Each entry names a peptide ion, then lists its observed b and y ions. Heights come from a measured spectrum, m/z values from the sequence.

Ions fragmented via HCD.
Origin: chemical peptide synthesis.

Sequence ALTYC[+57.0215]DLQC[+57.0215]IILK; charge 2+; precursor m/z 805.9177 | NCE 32
147.113	25 [y1]
185.128	52 [b2]
260.197	37 [y2]
286.176	45 [b3]
373.281	32 [y3]
449.239	1 [b4]
486.365	12 [y4]
581.802	16 [y9 2+]
609.270	1 [b5]
646.396	36 [y5]
663.333	8 [y10 2+]
713.857	2 [y11 2+]
724.297	2 [b6]
774.454	37 [y6]
837.381	1 [b7]
887.538	33 [y7]
965.440	3 [b8]
1002.565	65 [y8]
1125.470	3 [b9]
1162.596	100 [y9]
1325.659	36 [y10]
1426.707	22 [y11]

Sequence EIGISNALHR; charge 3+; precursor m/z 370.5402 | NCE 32
156.593	3 [y2 2+]
175.119	43 [y1]
213.135	3 [y3 2+]
243.134	2 [b2]
248.653	5 [y4 2+]
305.675	9 [y5 2+]
312.178	44 [y2]
349.191	28 [y6 2+]
405.733	2 [y7 2+]
425.262	38 [y3]
434.243	4 [y8 2+]
496.299	48 [y4]
610.342	25 [y5]
697.374	100 [y6]
867.480	2 [y8]

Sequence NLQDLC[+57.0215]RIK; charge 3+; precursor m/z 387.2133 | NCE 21
147.113	4 [y1]
208.653	1 [y3 2+]
228.134	10 [b2]
260.197	1 [y2]
288.668	3 [y4 2+]
345.210	14 [y5 2+]
402.723	32 [y6 2+]
416.298	1 [y3]
466.753	100 [y7 2+]
471.220	1 [b4]
507.263	1 [b8 2+]
523.295	41 [y8 2+]
576.329	4 [y4]
689.413	3 [y5]
804.440	3 [y6]

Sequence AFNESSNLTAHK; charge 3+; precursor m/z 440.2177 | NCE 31
147.113	22 [y1]
219.113	30 [b2]
284.172	37 [y2]
285.174	4 [y5 2+]
355.209	13 [y3]
385.711	4 [y7 2+]
429.227	15 [y8 2+]
456.257	55 [y4]
493.749	13 [y9 2+]
550.770	24 [y10 2+]
569.341	22 [y5]
624.304	5 [y11 2+]
683.383	25 [y6]
770.416	43 [y7]
857.448	100 [y8]
986.490	9 [y9]